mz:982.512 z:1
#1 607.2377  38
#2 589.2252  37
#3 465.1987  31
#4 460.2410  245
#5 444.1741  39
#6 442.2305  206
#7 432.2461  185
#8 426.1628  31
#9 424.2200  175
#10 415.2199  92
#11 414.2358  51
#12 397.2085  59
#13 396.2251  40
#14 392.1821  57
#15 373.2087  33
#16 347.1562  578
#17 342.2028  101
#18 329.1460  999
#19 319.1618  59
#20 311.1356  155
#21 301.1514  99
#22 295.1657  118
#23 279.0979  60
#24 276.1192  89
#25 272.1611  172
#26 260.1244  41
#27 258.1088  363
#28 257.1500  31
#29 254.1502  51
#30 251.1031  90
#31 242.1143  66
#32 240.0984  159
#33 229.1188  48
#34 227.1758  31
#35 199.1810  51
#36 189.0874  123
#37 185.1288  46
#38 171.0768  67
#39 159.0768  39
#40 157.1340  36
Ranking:
1. STSAIIDYL (0.99)
Mods: none
Chemical formula: C44H71N9O16
Calculated monoisotopic mass: 981.5019 Da
Bond coverage: 5 of 8
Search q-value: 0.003
Precursor neutral mass: 981.505 Da
Stretches of unproven order: S1-T2, I6-D7, Y8-L9
Identified fragments:
| m/z | ion |
|---|---|
| 157.1340 | int AI-CO |
| 159.0768 | int SA |
| 185.1288 | int AI |
| 189.0874 | b2 |
| 199.1810 | int II-CO |
| 227.1758 | int II |
| 229.1188 | int ID |
| 242.1143 | int TSA-H2O |
| 251.1031 | int DY-CO |
| 254.1502 | int SAI-H2O |
| 260.1244 | int TSA |
| 272.1611 | int SAI |
| 276.1192 | b3 |
| 279.0979 | int DY |
| 295.1657 | y2 |
| 319.1618 | a4 |
| 329.1460 | b4-H2O |
| 342.2028 | int IID |
| 347.1562 | b4 |
| 373.2087 | int TSAI |
| 392.1821 | y3-H2O |
| 432.2461 | a5 |
| 442.2305 | b5-H2O |
| 460.2410 | b5 |

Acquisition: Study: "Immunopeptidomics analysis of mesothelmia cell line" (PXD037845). Organism of origin: Homo sapiens. No enzymatic digestion preceded the measurement of these peptides. Acquired on Orbitrap Fusion.